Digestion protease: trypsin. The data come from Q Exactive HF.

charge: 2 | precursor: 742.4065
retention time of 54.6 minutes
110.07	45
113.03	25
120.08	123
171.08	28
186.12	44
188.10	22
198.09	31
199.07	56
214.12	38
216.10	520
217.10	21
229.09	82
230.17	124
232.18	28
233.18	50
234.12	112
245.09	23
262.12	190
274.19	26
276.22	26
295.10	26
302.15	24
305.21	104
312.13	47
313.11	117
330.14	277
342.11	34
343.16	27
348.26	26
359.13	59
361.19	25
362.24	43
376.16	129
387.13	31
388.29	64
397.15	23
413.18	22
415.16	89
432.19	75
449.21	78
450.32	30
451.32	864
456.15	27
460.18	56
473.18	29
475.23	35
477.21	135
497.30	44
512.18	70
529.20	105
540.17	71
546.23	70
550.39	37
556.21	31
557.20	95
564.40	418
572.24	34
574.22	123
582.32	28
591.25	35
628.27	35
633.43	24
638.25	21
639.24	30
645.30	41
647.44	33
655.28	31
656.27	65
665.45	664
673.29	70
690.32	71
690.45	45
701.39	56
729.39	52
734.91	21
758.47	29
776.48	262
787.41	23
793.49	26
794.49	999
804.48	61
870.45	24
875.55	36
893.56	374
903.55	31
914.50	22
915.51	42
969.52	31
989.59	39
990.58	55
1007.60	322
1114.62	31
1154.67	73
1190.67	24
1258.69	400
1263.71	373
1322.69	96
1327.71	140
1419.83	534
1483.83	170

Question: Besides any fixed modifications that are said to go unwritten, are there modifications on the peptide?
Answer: Yes (a TMTpro tag on K10).

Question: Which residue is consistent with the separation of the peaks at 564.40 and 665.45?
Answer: The spacing of 101.05 matches threonine (T), whose residue mass is 101.05.

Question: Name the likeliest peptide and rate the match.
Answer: TNNFNVETLK[TMTpro] - secure, 99%

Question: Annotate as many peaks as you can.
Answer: 120.08 [imm. F]; 186.12 [internal-NV-CO]; 188.10 [a2+]; 198.09 [b2-H2O+]; 199.07 [b2-NH3+]; 214.12 [internal-NV]; 216.10 [b2+]; 229.09 [internal-NN]; 234.12 [internal-NF-CO]; 262.12 [internal-NF]; 302.15 [a3+]; 305.21 [cleaved tag]; 312.13 [b3-H2O+]; 313.11 [b3-NH3+]; 330.14 [b3+]; 361.19 [internal-FNV]; 376.16 [internal-NNF]; 449.21 [a4+]; 451.32 [y1+]; 460.18 [b4-NH3+]; 475.23 [internal-NFNV]; 477.21 [b4+]; 564.40 [y2+]; 574.22 [b5-NH3+]; 591.25 [b5+]; 647.44 [y3-H2O+]; 665.45 [y3+]; 673.29 [b6-NH3+]; 690.32 [b6+]; 776.48 [y4-H2O+]; 794.49 [y4+]; 875.55 [y5-H2O+]; 893.56 [y5+]; 989.59 [y6-H2O+]; 990.58 [y6-NH3+]; 1007.60 [y6+]; 1154.67 [y7+]

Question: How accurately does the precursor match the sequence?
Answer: The calculated m/z comes out at 742.4074, for an error of -1.2 ppm.